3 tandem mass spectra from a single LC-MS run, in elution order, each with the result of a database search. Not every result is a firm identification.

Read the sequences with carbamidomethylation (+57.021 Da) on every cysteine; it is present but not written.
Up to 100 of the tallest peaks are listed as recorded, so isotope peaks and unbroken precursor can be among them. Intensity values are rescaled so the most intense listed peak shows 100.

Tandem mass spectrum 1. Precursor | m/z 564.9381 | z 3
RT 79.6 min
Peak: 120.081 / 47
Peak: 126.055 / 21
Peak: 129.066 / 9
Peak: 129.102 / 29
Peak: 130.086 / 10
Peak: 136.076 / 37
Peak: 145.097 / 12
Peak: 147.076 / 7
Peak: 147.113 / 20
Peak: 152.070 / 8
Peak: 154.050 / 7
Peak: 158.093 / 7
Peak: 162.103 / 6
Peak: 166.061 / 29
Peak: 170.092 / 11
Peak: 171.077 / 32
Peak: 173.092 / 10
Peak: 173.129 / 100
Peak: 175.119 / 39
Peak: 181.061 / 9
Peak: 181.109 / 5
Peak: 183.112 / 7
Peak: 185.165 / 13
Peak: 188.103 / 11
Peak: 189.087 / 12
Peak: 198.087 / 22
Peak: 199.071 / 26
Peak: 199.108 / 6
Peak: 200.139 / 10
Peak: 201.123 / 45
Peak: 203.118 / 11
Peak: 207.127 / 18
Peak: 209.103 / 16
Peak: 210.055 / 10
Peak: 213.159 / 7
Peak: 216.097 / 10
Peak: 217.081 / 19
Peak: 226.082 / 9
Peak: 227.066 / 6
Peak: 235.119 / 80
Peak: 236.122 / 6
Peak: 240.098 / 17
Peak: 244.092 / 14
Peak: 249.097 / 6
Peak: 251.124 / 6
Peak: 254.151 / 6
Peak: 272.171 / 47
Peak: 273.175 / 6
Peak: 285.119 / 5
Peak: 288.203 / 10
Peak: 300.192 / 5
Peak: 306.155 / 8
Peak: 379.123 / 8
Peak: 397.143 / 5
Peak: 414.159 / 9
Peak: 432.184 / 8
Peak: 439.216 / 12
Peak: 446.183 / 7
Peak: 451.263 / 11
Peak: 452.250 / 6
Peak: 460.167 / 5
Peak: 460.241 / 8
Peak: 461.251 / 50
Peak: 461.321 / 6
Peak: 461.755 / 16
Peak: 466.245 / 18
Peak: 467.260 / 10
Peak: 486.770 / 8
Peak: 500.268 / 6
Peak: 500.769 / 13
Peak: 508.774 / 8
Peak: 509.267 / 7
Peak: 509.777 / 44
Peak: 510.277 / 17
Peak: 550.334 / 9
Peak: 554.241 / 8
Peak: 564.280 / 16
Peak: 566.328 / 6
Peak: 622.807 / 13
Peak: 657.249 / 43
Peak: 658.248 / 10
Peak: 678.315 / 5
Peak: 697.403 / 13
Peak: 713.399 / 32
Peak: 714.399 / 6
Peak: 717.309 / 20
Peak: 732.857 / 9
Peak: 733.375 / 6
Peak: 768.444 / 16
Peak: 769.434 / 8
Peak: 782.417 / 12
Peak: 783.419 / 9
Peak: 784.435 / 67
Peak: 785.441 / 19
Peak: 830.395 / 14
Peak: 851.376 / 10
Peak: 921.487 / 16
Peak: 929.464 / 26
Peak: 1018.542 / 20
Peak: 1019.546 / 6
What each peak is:
175.12,y1
288.20,y2
451.26,y3
550.33,y4
697.40,y5
768.44,y6
921.49,y7
461.25,y7(2+)
1018.54,y8
509.78,y8(2+)
216.10,b2
158.09,y1-NH3
622.81,y10-NH3(2+)
198.09,b2-H2O
199.07,b2-NH3
285.12,b3-H2O
414.16,b4-H2O
657.25,b6-H2O
188.10,a2
460.17,int(SEQD)
120.08,imm F
136.08,imm Y
461.76,y7(2+) 13C
510.28,y8(2+) 13C
658.25,b6-H2O 13C
1019.55,y8 13C
Proposed sequence: QSSEQDPH[Oxidation]AFVYIR (0.65)
Measured neutral mass: 1691.792 Da

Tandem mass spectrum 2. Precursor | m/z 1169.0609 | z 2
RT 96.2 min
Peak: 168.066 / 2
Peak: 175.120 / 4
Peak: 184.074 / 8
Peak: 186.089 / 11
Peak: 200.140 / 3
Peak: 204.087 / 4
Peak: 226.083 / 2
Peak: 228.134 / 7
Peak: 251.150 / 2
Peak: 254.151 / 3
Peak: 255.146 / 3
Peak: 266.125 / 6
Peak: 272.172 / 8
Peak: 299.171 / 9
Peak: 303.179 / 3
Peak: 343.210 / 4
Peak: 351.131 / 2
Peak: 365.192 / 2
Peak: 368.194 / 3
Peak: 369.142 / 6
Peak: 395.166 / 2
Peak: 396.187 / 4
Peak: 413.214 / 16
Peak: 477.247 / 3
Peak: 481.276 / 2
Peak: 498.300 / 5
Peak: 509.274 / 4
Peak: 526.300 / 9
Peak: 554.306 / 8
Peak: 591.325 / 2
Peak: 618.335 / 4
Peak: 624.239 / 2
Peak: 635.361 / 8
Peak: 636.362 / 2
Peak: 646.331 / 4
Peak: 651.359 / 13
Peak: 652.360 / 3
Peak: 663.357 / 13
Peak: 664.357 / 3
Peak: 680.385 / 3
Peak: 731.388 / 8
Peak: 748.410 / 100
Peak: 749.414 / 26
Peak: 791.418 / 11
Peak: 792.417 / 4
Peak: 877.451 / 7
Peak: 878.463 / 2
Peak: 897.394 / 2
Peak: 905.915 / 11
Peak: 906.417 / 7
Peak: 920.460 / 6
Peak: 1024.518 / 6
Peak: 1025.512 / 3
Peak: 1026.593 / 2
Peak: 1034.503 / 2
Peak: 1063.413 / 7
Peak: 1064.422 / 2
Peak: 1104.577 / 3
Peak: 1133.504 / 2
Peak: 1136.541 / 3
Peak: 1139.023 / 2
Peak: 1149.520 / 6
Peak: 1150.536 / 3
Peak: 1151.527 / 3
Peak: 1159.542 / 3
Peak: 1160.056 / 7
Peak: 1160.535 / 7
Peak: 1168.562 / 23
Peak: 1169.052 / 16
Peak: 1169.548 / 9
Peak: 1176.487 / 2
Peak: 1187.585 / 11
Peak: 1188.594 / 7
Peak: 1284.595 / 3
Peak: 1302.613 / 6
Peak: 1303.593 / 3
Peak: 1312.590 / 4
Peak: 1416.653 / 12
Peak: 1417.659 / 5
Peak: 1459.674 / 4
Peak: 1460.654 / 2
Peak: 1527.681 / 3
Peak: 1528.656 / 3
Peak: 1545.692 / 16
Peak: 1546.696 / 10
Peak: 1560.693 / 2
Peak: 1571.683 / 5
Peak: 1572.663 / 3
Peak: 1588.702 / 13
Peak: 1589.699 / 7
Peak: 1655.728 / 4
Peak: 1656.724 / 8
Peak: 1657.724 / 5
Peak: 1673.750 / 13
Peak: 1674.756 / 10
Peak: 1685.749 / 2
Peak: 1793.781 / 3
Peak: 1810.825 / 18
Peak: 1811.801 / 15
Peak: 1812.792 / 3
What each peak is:
175.12,y1
272.17,y2
343.21,y3
554.31,y5
651.36,y6
748.41,y7
877.45,y8
1024.52,y9
1187.59,y10
1302.61,y11
1416.65,y12
1545.69,y13
1673.75,y14
1810.83,y15
905.92,y15(2+)
186.09,b2
299.17,b3
413.21,b4
526.30,b5
663.36,b6
791.42,b7
920.46,b8
1034.50,b9
1149.52,b10
1312.59,b11
1459.67,b12
1588.70,b13
1685.75,b14
255.15,y2-NH3
731.39,y7-NH3
1284.60,y11-H2O
1527.68,y13-H2O
1528.66,y13-NH3
1655.73,y14-H2O
1656.72,y14-NH3
1793.78,y15-NH3
897.39,y15-NH3(2+)
396.19,b4-NH3
509.27,b5-NH3
646.33,b6-NH3
1571.68,b13-NH3
498.30,a5
635.36,a6
1159.54,precursor-H2O(2+)
1160.06,precursor-NH3(2+)
1168.56,precursor(2+)
200.14,int(NL-CO)
228.13,int(NL)
251.15,int(IH)
266.13,int(HQ)
365.19,int(NIH)
395.17,int(HQE)
477.25,int(PPPNA)
636.36,a6 13C
652.36,y6 13C
664.36,b6 13C
749.41,y7 13C
792.42,b7 13C
906.42,y15(2+) 13C
1188.59,y10 13C
1417.66,y12 13C
1546.70,y13 13C
1589.70,b13 13C
1657.72,y14-NH3 13C
1674.76,y14 13C
Proposed sequence: ANLNIHQENDYFEPPPNAPR with an M+1 precursor (0.99)
Elemental formula: C103H150N30O33 | Cleavages seen: 17 of 19 | Species: Caenorhabditis elegans | Measured neutral mass: 2336.107 Da (M+1 peak)

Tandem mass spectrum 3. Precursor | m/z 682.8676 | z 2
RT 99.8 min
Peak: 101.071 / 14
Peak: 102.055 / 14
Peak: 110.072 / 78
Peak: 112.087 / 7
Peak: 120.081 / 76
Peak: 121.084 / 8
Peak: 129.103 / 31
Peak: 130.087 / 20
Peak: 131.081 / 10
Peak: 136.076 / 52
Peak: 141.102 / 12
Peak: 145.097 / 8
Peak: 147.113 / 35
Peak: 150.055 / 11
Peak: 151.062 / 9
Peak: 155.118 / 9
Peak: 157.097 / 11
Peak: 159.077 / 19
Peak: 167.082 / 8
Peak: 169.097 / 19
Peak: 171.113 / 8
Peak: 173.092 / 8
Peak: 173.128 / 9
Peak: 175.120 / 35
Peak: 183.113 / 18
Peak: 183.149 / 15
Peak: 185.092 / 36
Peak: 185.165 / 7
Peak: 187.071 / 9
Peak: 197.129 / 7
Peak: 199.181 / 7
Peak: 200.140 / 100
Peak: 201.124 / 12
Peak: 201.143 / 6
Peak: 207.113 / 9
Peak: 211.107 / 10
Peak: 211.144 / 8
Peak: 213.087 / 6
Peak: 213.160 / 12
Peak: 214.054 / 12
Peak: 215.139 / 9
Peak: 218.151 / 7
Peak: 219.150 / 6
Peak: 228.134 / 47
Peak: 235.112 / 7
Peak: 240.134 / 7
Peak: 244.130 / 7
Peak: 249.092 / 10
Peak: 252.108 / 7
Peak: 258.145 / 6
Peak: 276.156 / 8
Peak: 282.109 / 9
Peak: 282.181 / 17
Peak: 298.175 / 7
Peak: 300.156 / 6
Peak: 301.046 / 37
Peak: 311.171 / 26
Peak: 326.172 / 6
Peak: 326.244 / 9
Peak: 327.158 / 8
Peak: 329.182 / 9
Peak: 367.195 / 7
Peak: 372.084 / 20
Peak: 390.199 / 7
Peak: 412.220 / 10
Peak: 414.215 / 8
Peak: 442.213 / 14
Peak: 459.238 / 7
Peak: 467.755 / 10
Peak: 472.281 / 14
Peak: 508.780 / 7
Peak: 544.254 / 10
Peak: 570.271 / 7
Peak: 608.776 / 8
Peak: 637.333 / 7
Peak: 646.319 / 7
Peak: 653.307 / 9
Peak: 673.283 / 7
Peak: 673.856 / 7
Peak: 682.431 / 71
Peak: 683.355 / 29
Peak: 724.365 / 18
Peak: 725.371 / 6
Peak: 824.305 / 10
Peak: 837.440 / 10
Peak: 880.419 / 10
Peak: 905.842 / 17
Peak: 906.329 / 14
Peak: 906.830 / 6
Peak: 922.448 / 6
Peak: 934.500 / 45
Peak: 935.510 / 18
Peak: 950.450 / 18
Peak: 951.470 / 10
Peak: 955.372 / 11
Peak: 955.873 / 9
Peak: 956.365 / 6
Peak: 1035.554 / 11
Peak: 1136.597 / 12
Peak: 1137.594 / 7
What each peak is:
147.11,y1
218.15,y2
637.33,y6
724.37,y7
837.44,y8
934.50,y9
467.76,y9(2+)
1035.55,y10
1136.60,y11
228.13,b2
329.18,b3
129.10,y1-H2O
130.09,y1-NH3
201.12,y2-NH3
459.24,y9-NH3(2+)
211.11,b2-NH3
311.17,b3-H2O
412.22,b4-H2O
200.14,a2
673.86,precursor-NH3(2+)
298.18,int(PLS)
300.16,int(TTP)
646.32,int(PLSSNF)
120.08,imm F
121.08,imm F 13C
201.14,a2 13C
725.37,y7 13C
935.51,y9 13C
1137.59,y11 13C
Proposed sequence: NLTTPLSSNFAAK with an M+1 precursor (0.99)
Elemental formula: C60H98N16O20 | Cleavages seen: 8 of 12 | Species: Caenorhabditis elegans | Measured neutral mass: 1363.721 Da (M+1 peak)

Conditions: Organisms in this study: Caenorhabditis elegans and Homo sapiens. enzyme=trypsin. How were the spectra acquired? On Q Exactive HF, using HCD.